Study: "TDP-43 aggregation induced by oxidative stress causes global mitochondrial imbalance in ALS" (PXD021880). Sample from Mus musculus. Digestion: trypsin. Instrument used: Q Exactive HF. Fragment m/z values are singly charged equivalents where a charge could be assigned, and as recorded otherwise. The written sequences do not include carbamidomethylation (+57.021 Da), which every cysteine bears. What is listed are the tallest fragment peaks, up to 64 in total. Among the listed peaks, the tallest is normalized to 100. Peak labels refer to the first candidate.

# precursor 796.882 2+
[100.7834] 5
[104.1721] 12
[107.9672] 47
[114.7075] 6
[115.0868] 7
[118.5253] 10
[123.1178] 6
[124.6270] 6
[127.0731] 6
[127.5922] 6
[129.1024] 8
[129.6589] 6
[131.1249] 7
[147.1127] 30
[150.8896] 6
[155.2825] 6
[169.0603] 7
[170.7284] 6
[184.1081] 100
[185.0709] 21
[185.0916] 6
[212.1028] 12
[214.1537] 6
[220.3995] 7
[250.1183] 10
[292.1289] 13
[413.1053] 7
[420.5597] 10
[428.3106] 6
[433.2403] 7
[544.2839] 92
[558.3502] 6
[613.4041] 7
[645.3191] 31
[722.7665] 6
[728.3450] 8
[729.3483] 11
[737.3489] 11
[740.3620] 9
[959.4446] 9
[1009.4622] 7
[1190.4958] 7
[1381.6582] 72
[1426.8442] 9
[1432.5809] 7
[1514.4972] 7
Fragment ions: 147.1127 (y1) | 433.2403 (y4) | 645.3191 (y6) | 959.4446 (y9) | 1381.6582 (y13) | 212.1028 (b2) | 129.1024 (y1-H2O) | 292.1289 (b3-NH3) | 184.1081 (a2)
Match: NPPPLDANEPDNTAK
Posterior probability: 0.90
Matched intensity: 41%
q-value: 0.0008
From protein: Lipoyl synthase, mitochondrial (Lias, Q99M04)
Taxon: Mus musculus
Stretches of unproven order: N1-P2, P3-D6, A7-E9, P10-D11, N12-A14